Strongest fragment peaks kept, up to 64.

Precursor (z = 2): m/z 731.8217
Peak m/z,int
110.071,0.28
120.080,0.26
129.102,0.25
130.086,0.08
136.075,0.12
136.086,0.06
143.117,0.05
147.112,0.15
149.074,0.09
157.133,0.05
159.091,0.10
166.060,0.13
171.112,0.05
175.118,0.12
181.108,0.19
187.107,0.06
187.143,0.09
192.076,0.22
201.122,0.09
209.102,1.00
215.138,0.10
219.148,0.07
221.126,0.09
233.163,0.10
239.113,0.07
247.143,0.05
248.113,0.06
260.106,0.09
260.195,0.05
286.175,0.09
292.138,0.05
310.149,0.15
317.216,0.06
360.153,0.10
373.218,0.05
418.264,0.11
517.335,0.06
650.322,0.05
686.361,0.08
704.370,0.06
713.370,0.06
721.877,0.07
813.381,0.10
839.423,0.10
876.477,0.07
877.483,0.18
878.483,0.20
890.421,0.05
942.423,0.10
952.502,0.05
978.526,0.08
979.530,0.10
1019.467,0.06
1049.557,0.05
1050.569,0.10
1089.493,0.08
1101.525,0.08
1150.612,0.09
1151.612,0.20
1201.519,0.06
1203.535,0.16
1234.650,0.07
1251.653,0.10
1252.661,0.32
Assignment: MQNFEYYNPTR
Chance of being right: 90%
PTMs: none
Formula: C65H91N17O20S
Theoretical neutral mass: 1461.6347 Da
Precursor mass error: -4.0 ppm
Bond coverage: 7 of 10
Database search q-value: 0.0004
Observed mass: 1461.629 Da
Residues the ladder does not order: M1-Q2, Y7-N8, P9-T10
What each peak is: 120.08 (imm. F), 136.08 (imm. Y), 175.12 (y1), 260.11 (b2), 373.22 (y3), 650.32 (y5), 813.38 (y6), 942.42 (y7), 1089.49 (y8), 1203.54 (y9)

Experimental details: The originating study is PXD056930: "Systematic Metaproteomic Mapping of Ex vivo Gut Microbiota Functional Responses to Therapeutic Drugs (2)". Sample conditions: organism: human gut metagenome; material: feces (ex vivo cultured gut microbiota). The proteins underwent trypsin digestion. The peptide ions were fragmented by HCD; the mass spectrometer was Orbitrap Exploris 480.